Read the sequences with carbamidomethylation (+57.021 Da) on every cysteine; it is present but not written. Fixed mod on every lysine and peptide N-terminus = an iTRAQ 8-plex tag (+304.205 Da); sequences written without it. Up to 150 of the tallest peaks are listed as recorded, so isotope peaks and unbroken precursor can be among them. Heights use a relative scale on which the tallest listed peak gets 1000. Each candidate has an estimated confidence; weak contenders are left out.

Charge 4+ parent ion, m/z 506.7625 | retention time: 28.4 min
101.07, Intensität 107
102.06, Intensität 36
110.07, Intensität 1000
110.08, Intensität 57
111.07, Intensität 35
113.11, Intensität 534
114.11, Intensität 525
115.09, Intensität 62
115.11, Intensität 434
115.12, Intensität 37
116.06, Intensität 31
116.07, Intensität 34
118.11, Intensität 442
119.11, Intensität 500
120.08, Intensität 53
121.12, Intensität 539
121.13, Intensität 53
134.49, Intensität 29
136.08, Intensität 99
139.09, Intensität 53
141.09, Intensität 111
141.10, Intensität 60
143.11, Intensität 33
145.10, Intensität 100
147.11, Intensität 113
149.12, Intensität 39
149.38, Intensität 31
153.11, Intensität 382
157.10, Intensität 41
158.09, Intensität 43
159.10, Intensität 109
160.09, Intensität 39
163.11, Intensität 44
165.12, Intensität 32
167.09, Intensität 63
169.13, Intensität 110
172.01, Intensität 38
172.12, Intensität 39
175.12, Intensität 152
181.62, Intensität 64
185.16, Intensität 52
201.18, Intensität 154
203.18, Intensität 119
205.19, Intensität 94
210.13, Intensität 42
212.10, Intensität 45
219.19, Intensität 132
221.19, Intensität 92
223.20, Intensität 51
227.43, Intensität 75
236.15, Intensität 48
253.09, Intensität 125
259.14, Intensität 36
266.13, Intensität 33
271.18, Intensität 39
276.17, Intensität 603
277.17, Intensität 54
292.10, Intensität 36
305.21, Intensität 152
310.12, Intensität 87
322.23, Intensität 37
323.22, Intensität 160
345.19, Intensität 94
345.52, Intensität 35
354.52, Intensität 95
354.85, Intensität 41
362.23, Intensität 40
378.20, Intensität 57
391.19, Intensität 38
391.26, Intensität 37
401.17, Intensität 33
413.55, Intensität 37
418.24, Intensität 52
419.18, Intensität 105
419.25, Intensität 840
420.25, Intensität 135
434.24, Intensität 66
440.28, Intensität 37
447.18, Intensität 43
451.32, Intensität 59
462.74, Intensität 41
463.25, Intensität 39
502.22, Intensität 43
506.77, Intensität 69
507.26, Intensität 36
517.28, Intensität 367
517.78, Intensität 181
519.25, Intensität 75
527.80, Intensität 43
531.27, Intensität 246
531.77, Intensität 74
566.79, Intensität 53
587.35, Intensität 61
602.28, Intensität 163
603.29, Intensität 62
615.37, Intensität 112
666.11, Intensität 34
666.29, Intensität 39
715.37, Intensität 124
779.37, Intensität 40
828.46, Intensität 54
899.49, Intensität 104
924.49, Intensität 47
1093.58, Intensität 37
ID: NPVHN[+0.9840]GHALLM[+15.9949]QDTR, probability 95%
Formula: C78[13C]7H138N27[15N]O27S | Monoisotopic mass: 2023.0212 Da | Explained intensity: 62% | Bond coverage: 12 of 14
Annotation: 175.12: y1, 276.17: y2, 391.19: y3, 519.25: y4, 666.29: y5, 779.37: y6, 419.25: b1, 615.37: b3, 434.24: b5²⁺, 924.49: b6, 462.74: b6²⁺, 531.27: b7²⁺, 354.52: b7³⁺, 566.79: b8²⁺, 378.20: b8³⁺, 158.09: y1-NH3, 259.14: y2-NH3, 502.22: y4-NH3, 602.28: y5-CH4SO, 715.37: y6-CH4SO, 828.46: y7-CH4SO, 899.49: y8-CH4SO, 391.26: a1, 253.09: int HN[+0.9840], 266.13: int GHA, 310.12: int HN[+0.9840]G, 101.07: imm. Q, 110.07: imm. H, 305.21: whole tag, 113.11: reporter ion, 114.11: reporter ion, 115.11: reporter ion, 115.12: reporter ion, 118.11: reporter ion, 119.11: reporter ion, 121.12: reporter ion, 111.07: imm. H isotope, 277.17: y2 isotope, 354.85: b7³⁺ isotope, 531.77: b7²⁺ isotope

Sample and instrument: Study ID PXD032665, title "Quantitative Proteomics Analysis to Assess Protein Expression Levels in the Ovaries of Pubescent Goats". The material is from Capra hircus. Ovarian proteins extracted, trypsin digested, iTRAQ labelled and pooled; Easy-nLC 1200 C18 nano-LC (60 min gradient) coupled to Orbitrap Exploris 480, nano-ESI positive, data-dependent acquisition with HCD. For digestion, trypsin was used.